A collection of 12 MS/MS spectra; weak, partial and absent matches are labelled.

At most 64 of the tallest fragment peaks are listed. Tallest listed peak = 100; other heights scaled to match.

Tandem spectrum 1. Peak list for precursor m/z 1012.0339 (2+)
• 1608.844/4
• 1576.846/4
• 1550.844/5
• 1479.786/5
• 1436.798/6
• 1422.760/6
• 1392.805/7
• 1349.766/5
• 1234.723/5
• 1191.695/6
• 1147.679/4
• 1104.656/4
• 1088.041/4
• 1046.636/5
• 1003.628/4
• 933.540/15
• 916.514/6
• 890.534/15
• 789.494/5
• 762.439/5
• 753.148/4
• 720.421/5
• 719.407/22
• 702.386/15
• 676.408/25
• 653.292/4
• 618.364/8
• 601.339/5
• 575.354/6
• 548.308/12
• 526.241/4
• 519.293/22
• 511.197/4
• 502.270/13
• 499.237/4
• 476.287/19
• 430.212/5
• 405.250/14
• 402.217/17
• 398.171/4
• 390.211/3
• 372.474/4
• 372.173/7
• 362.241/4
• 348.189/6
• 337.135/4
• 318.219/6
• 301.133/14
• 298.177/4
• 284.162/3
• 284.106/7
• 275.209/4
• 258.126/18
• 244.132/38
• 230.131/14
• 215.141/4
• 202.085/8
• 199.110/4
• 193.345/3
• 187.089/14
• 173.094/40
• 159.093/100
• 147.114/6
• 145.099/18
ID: (ac)-TAAWNSGTSTLTITVNSKK via the M+1 peak - 0.95; else (ac)-TAAWN(deam)SGTSTLTITVNSKK - 0.05
The 1 Da shift has two readings: isotope or deamidation.
Explained peaks (best match): y1 (147.114), y2 (275.209), y3 (362.241), y4 (476.287), y5 (575.354), y6 (676.408), y7 (789.494), y8 (890.534), y9 (1003.628), y10 (1104.656), y11 (1191.695), y13 (1349.766), y14 (1436.798), y15 (1550.844), AWN internal (372.173), imm W (159.093)

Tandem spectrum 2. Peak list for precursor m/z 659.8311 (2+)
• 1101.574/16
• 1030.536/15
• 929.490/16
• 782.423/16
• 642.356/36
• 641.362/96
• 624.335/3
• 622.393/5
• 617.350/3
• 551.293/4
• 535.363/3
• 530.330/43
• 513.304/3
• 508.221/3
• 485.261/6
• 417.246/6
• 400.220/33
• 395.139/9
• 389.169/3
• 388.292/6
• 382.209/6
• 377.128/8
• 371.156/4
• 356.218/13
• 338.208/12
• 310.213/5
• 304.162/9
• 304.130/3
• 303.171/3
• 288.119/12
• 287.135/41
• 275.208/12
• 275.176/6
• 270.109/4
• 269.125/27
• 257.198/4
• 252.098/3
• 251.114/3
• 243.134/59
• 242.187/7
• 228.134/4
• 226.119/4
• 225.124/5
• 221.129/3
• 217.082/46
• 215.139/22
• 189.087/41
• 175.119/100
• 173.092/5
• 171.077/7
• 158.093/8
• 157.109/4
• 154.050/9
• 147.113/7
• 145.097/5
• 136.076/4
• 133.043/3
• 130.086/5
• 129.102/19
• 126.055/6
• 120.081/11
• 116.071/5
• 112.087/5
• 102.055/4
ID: SEATFC(cam)SFLKK via the M+1 peak - 0.99
Explained peaks: y1 (147.113), y2 (275.208), y3 (388.292), y4 (535.363), y5 (622.393), y6 (782.423), y7 (929.490), y8 (1030.536), y9 (1101.574), y9++ (551.293), b2 (217.082), b3 (288.119), b4 (389.169), y1-H2O (129.102), y1-NH3 (130.086), y2-H2O (257.198), b3-H2O (270.109), b4-H2O (371.156), a2 (189.087), FC(cam)S-H2O internal (377.128), FC(cam)S internal (395.139), C(cam)SFL internal (508.221), imm E (102.055), imm F (120.081), imm C(cam) (133.043)

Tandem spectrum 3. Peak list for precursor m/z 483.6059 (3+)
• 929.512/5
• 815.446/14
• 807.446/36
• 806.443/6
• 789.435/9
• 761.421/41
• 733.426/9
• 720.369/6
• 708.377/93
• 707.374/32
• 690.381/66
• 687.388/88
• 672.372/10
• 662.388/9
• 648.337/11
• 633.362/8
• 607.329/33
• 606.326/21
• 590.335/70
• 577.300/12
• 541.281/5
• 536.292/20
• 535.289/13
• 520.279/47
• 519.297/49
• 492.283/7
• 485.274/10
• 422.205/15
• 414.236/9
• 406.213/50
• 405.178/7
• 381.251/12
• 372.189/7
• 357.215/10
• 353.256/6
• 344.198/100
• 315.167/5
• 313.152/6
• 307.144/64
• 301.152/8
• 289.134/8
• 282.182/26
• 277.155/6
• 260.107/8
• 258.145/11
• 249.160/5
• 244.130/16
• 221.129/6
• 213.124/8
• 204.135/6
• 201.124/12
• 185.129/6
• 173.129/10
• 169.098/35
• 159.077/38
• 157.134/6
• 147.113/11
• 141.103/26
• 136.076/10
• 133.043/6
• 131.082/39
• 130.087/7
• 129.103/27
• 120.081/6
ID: KDIYIGAPAIVC(cam)K via the M+1 peak - 0.99
Explained peaks: y1 (147.113), y2 (307.144), y3 (406.213), y4 (519.297), y5 (590.335), y6 (687.388), y6++ (344.198), y8 (815.446), b2 (244.130), b3 (357.215), b4 (520.279), b5 (633.362), b6 (690.381), b7 (761.421), b9 (929.512), y1-H2O (129.103), y1-NH3 (130.087), y2-H2O (289.134), b6-H2O (672.372), a4 (492.283), a6 (662.388), a7 (733.426), AP-CO internal (141.103), AI-CO internal (157.134), AP internal (169.098), AI internal (185.129), IY-CO internal (249.160), VC(cam) internal (260.107), IY internal (277.155), PAI internal (282.182), PAIV internal (381.251), PAIVC(cam) internal (541.281), imm C(cam) (133.043), imm Y (136.076)

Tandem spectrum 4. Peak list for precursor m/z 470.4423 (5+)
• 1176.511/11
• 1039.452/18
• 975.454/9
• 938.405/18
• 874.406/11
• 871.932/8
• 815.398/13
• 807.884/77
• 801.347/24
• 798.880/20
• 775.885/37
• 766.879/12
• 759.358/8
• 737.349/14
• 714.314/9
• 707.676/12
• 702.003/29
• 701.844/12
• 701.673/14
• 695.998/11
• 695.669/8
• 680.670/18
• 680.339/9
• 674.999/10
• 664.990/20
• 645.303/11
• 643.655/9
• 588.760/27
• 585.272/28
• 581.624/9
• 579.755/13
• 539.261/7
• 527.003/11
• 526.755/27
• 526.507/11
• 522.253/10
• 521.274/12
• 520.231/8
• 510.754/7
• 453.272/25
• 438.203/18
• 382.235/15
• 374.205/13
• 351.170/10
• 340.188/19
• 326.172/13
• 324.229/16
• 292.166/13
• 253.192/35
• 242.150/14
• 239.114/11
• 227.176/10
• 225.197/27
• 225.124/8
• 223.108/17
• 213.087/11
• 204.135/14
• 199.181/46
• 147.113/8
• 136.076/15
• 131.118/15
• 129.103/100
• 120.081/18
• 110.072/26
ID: IIQSYKPDIIHTHSEFSM(ox)GK via the M+1 peak - 0.99
Explained peaks: y1 (147.113), y2 (204.135), y3 (351.170), y4 (438.203), y5 (585.272), y6 (714.314), y7 (801.347), y8 (938.405), y9 (1039.452), y9++ (520.231), y10 (1176.511), y10++ (588.760), y11++ (645.303), y12++ (701.844), y13++ (759.358), y14++ (807.884), y15++ (871.932), y15+++ (581.624), y17+++ (664.990), y18+++ (707.676), b2 (227.176), y1-H2O (129.103), y4-CH4SO (374.205), y5-CH4SO (521.274), y7-CH4SO (737.349), y8-CH4SO (874.406), y9-CH4SO (975.454), y10-H2O++ (579.755), y14-CH4SO++ (775.885), y14-H2O++ (798.880), a2 (199.181), PD internal (213.087), HT internal (239.114), IQ internal (242.150), YK internal (292.166), PDI internal (326.172), imm H (110.072), imm F (120.081), imm Y (136.076)

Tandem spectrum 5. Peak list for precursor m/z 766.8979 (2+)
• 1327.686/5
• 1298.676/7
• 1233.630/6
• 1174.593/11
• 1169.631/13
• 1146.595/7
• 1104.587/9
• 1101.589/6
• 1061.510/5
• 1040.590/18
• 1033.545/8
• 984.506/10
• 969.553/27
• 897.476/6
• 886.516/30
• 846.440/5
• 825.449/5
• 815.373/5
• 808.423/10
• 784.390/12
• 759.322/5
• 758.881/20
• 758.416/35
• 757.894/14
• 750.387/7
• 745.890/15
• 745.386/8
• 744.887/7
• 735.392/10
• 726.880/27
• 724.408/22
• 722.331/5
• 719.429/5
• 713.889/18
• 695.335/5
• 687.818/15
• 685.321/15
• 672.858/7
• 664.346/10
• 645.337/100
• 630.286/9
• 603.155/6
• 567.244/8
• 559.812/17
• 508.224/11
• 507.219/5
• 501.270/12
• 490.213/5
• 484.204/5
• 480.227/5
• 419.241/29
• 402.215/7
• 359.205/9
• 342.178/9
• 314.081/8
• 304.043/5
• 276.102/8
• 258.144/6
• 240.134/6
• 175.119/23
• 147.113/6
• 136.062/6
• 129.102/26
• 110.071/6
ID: (ac)-KEEAM(ox)KIPEPFR - 0.90
Explained peaks: y1 (175.119), y3 (419.241), y5 (645.337), y6 (758.416), y7 (886.516), y8 (1033.545), y9 (1104.587), y10 (1233.630), y3-NH3 (402.215), y8-CH4SO (969.553), y9-CH4SO (1040.590), y10-CH4SO (1169.631), y11-CH4SO (1298.676), p-H2O++ (757.894)

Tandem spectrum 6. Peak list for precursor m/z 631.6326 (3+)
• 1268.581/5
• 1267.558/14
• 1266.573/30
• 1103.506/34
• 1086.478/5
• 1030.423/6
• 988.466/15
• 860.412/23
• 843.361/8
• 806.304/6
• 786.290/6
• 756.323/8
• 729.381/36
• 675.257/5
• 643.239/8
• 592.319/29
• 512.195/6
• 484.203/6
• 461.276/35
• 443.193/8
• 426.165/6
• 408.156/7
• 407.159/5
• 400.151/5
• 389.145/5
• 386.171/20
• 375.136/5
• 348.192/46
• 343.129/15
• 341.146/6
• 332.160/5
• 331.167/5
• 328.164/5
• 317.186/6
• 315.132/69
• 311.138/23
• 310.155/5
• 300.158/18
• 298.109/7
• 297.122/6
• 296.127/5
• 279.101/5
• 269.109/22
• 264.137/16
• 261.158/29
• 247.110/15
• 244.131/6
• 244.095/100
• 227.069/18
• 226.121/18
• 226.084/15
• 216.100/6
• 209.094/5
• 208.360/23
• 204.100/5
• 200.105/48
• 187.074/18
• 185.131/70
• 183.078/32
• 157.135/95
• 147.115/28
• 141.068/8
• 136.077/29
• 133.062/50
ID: IADQAQYN(deam)QMHMLSNK - 0.95; else IADQAQYNQ(deam)MHMLSNK - 0.05
The site of the modification is ambiguous.
Explained peaks (best match): y1 (147.115), y2 (261.158), y3 (348.192), y4 (461.276), y5 (592.319), y6 (729.381), y7 (860.412), y9 (1103.506), y10 (1266.573), b2 (185.131), b3 (300.158), y2-NH3 (244.131), y3-NH3 (331.167), y9-NH3 (1086.478), a2 (157.135), AD internal (187.074), QA internal (200.105), DQ-CO internal (216.100), DQ internal (244.095), MH internal (269.109), YN(deam) internal (279.101), ADQ internal (315.132), QAQ internal (328.164), N(deam)QM internal (375.136), ADQA internal (386.171), MHM internal (400.151), QYN(deam) internal (407.159), DQAQ internal (443.193), N(deam)QMH internal (512.195), imm Y (136.077), y10 M+1 (1267.558), y10 M+2 (1268.581)

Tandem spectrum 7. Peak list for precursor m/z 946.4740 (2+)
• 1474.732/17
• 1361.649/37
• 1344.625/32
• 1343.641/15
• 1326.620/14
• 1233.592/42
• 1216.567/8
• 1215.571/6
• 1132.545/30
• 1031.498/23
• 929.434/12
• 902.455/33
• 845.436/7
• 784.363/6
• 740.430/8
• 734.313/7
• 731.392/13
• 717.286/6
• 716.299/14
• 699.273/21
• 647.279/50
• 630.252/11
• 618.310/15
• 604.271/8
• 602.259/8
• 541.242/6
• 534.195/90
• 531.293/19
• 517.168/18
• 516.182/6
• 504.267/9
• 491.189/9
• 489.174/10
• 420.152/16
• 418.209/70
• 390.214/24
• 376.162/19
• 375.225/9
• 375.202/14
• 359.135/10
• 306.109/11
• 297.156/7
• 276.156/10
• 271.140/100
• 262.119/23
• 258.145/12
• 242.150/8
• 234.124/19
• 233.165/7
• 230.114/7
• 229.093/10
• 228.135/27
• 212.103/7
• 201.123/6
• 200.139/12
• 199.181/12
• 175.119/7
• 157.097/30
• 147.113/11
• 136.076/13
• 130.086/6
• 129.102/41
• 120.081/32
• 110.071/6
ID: (ac)-IN(deam)FIQTTEGNLNEVEK - 0.90
Explained peaks: y1 (147.113), y2 (276.156), y3 (375.225), y4 (504.267), y5 (618.310), y6 (731.392), y7 (845.436), y8 (902.455), y9 (1031.498), y10 (1132.545), y11 (1233.592), y12 (1361.649), y13 (1474.732), y1-H2O (129.102), y1-NH3 (130.086), y2-H2O (258.145), y11-H2O (1215.571), y11-NH3 (1216.567), y12-H2O (1343.641), y12-NH3 (1344.625), NL-CO internal (200.139), QT-H2O internal (212.103), NL internal (228.135), QT internal (230.114), IQ internal (242.150), imm F (120.081)

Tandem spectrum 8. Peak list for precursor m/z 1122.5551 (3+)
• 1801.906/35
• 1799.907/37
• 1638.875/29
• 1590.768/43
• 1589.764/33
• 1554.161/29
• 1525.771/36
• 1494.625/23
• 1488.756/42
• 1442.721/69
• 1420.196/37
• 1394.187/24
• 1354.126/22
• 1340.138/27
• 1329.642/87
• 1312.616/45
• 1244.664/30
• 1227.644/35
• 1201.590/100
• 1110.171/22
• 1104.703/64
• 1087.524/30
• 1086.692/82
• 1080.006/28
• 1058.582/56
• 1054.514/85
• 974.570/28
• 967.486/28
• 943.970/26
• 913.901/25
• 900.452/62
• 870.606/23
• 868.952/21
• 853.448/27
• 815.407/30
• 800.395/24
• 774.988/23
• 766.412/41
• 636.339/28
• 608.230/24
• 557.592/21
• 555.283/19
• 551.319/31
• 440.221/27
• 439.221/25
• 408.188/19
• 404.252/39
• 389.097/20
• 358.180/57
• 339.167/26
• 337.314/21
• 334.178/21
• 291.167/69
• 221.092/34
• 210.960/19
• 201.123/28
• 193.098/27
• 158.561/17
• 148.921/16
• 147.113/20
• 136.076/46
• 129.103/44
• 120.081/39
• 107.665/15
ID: no confident match

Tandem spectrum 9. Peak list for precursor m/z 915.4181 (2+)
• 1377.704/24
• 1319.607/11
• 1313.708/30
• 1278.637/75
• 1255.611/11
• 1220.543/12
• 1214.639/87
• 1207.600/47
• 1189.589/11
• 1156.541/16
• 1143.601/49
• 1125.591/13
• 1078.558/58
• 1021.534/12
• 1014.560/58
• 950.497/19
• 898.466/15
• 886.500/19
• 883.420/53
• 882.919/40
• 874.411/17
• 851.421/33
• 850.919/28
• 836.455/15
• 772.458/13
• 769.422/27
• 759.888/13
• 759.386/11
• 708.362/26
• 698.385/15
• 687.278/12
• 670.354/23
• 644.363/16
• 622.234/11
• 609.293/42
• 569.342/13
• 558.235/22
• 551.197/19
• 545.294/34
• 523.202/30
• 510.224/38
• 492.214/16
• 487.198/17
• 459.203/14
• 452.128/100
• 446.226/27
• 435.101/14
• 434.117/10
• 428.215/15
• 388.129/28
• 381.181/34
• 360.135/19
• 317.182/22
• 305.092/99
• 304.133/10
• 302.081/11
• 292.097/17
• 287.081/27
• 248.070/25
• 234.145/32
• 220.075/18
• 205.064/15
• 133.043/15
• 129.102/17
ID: C(cam)SGM(ox)VAEGANKVVEM(ox)SK via the M+1 peak - 0.99
Explained peaks: y2 (234.145), y3 (381.181), y4 (510.224), y5 (609.293), y6 (708.362), y7 (836.455), y8 (950.497), y9 (1021.534), y10 (1078.558), y11 (1207.600), y12 (1278.637), y13 (1377.704), b2 (248.070), b3 (305.092), b4 (452.128), b5 (551.197), b6 (622.234), b12 (1220.543), b13 (1319.607), y1-H2O (129.102), y3-CH4SO (317.182), y4-CH4SO (446.226), y4-H2O (492.214), y5-CH4SO (545.294), y6-CH4SO (644.363), y7-CH4SO (772.458), y8-CH4SO (886.500), y10-CH4SO (1014.560), y11-CH4SO (1143.601), y11-H2O (1189.589), y12-CH4SO (1214.639), y13-CH4SO (1313.708), b3-H2O (287.081), b4-CH4SO (388.129), b4-H2O (434.117), b5-CH4SO (487.198), b6-CH4SO (558.235), b7-CH4SO (687.278), b12-CH4SO (1156.541), b13-CH4SO (1255.611), a1 (133.043), a2 (220.075), a5 (523.202), p-CH4SO++ (882.919), GM(ox) internal (205.064), SGM(ox) internal (292.097), GM(ox)V internal (304.133), p-CH4SO++ M+1 (883.420)

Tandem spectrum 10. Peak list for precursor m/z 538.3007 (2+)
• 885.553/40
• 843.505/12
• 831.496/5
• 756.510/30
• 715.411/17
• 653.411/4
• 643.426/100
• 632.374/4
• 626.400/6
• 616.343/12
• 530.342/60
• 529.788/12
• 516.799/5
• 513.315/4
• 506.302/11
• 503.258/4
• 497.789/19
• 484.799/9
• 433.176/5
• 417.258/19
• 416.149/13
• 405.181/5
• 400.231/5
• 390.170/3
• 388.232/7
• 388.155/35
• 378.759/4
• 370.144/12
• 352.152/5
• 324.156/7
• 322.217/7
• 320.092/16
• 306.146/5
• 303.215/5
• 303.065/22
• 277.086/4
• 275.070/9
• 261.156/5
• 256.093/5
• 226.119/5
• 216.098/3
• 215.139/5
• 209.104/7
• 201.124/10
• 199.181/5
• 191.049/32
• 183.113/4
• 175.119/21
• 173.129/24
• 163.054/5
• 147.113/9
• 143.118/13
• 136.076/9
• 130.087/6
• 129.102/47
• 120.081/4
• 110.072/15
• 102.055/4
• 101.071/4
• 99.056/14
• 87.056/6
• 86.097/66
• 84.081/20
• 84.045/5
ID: (ac)-M(ox)EIILNKR via the M+1 peak - 0.90
Explained peaks: y1 (175.119), y2 (303.215), y3 (417.258), y4 (530.342), y5 (643.426), y5++ (322.217), y6 (756.510), y6++ (378.759), y7 (885.553), y3-NH3 (400.231), y4-NH3 (513.315), y5-NH3 (626.400), imm E-H2O (84.045), imm K-NH3 (84.081), imm L/I (86.097), imm N (87.056), imm E (102.055)

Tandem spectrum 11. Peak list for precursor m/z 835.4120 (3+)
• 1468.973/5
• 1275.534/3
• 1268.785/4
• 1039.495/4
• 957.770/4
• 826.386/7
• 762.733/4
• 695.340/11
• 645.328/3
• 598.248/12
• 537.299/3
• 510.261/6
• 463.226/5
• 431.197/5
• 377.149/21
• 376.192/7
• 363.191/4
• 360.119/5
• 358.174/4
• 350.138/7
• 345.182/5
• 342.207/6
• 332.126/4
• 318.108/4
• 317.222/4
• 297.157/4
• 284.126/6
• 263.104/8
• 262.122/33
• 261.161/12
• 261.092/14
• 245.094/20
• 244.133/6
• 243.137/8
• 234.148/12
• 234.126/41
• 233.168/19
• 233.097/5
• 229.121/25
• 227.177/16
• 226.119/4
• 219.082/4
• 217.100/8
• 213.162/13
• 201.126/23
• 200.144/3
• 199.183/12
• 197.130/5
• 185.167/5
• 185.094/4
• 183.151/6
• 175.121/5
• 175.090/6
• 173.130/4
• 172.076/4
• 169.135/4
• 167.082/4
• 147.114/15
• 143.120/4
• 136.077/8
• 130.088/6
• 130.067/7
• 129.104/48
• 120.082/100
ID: no confident match

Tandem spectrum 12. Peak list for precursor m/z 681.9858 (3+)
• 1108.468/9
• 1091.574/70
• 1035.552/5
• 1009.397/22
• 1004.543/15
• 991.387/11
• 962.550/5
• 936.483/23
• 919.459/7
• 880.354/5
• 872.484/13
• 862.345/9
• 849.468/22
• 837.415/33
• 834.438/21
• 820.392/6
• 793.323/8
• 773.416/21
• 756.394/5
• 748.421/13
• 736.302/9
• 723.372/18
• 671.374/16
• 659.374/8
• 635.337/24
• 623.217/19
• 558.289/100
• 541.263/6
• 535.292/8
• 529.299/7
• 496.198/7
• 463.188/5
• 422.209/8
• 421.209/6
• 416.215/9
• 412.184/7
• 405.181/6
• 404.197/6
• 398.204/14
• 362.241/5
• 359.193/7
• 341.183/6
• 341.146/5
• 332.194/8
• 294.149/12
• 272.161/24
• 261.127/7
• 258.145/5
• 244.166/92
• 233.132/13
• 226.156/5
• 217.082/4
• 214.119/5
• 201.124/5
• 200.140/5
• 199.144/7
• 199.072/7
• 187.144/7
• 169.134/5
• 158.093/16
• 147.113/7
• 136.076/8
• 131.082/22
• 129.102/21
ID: M(ox)LSDC(cam)IGSEVVNSTLQM(ox)K - 0.99
Explained peaks: y1 (147.113), y2 (294.149), y3 (422.209), y4 (535.292), y6 (723.372), y7 (837.415), y8 (936.483), y9 (1035.552), b2 (261.127), b4 (463.188), b5 (623.217), b6 (736.302), b7 (793.323), b8 (880.354), b9 (1009.397), b10 (1108.468), y1-H2O (129.102), y3-H2O (404.197), y3-NH3 (405.181), y6-CH4SO (659.374), y7-CH4SO (773.416), y7-NH3 (820.392), y8-CH4SO (872.484), y8-NH3 (919.459), b8-H2O (862.345), b9-H2O (991.387), a2 (233.132), IGS internal (258.145), NSTL internal (416.215)

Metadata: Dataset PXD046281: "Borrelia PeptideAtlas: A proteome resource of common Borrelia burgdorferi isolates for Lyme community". The sample was prepared from Borreliella burgdorferi. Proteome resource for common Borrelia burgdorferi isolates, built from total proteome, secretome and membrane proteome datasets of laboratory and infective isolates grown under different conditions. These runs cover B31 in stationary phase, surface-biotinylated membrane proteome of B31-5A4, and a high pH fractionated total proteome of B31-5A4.